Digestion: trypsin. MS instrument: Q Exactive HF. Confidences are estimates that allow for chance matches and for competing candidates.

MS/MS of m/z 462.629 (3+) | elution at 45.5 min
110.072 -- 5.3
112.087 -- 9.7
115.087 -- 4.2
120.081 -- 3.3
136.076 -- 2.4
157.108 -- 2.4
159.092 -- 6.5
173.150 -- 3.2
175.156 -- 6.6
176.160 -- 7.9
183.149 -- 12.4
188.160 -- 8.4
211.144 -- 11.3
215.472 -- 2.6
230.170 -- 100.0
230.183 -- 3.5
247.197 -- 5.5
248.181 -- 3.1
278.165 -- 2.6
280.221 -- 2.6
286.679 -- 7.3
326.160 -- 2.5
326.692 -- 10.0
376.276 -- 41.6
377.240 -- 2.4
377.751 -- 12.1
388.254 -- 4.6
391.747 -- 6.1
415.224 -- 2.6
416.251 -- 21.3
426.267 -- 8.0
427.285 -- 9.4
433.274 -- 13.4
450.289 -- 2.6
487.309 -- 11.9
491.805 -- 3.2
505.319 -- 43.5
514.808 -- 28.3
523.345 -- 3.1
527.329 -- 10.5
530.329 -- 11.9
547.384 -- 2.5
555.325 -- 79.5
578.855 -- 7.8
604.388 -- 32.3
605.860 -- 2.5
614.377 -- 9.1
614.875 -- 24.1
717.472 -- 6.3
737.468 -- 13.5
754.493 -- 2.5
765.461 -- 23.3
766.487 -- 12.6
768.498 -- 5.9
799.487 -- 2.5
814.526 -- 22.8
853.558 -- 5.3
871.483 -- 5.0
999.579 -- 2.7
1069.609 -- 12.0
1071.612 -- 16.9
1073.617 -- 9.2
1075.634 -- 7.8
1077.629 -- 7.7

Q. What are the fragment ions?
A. 376.276 (y1 +K(tmt)), 505.319 (y2 +E), 604.388 (y3 +V), 717.472 (y4 +L), 814.526 (y5 +P), 416.251 (b1 +(tmt)-W), 286.679 (b2++ +R), 391.747 (b4++ +PL), 487.309 (y2-H2O), 555.325 (b2-NH3), 278.165 (b2-NH3++), 326.692 (b3-NH3++), 765.461 (b4-NH3), 388.254 (a1), 183.149 (int. PL-CO), 211.144 (int. PL), 112.087 (imm(R-NH3)), 159.092 (imm(W)), 230.170 (cleaved tag)

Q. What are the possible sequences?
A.
1) (tmt)-WRPLVEK(tmt) (confidence 0.99)

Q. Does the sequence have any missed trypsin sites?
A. Zero.

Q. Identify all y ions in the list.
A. y1, y2, y3, y4 and y5.

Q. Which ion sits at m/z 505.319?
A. The peak at m/z 505.319 belongs to y2, i.e. the last 2 residues (EK), charge 1+.

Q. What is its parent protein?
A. Ubiquinol-cytochrome c reductase complex assembly factor 1 (Uqcc1, Q9CWU6), residues 271 to 277.